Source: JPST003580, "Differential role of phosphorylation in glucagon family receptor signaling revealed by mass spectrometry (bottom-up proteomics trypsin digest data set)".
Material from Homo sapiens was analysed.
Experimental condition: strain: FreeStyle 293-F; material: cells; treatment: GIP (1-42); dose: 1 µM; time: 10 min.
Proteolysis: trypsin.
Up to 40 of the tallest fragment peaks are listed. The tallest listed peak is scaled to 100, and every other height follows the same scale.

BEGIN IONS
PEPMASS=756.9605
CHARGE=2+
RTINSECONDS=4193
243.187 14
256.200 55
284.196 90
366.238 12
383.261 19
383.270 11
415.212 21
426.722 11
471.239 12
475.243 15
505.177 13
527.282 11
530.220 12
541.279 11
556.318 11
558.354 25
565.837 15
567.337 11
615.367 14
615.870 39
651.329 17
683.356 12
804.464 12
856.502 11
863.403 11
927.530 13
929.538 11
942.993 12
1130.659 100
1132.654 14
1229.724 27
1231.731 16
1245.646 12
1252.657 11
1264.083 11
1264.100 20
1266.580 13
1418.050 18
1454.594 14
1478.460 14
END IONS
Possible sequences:
  [Carbamidomethyl]-LLVPTQFVGAIIGK (0.40)
Measured neutral mass: 1511.906 Da
Ions assigned: 558.354 is y6+; 1130.659 is y11+; 565.837 is y11++; 1229.724 is y12+; 615.367 is y12++; 284.196 is b2+; 383.261 is b3+; 856.502 is b7+; 256.200 is a2+